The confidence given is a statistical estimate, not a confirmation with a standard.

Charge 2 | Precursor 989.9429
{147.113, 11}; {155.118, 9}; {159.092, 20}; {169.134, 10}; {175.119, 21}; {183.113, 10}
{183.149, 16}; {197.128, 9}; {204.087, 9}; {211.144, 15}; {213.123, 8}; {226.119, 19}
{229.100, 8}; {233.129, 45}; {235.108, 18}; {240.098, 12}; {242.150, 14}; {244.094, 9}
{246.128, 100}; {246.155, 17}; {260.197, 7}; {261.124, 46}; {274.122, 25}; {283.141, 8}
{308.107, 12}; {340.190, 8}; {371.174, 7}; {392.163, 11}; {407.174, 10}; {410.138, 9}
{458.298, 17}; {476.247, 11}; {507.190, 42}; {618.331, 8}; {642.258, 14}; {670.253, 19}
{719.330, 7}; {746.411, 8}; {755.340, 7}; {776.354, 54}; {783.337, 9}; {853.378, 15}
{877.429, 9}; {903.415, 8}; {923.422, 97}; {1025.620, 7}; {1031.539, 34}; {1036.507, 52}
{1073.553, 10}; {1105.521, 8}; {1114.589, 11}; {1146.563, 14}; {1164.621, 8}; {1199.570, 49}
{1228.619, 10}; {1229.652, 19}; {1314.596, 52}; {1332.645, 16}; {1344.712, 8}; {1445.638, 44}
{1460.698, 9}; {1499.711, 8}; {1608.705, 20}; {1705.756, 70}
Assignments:
y1+	175.12
y2+	246.16
y4+	476.25
y6+	719.33
y7+	776.35
y8+	923.42
y9+	1036.51
y10+	1199.57
y11+	1314.60
y12+	1445.64
y13+	1608.71
y14+	1705.76
y14++	853.38
b2+	274.12
b3+	371.17
a2+	246.13
int LP-CO	183.15
int LP	211.14
int PY-CO	233.13
int NE	244.09
int PY	261.12
int PYM	392.16
int YMD	410.14
int PYMD	507.19
int PYMDY	670.25
int PYMDYI	783.34
Ranked matches: {"C[+57.0215]LPYMDYIFGNETEAR": 0.99}
Modifications: carbamidomethylation on C1
Share of listed intensity explained: 67%
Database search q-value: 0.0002
Precursor neutral mass: 1977.871 Da
Residues whose order the peaks leave open: C1-L2, N11-E12, T13-E14

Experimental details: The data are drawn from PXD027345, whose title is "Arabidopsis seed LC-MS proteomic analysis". The sample originates from Arabidopsis thaliana. Recorded for this sample: strain: Columbia-0; material: germinating seeds; genotype: wild type; extract: total protein, chloroform/methanol precipitation, tryptic digest. Cleavage enzyme: trypsin. These are HCD spectra acquired on Q Exactive HF.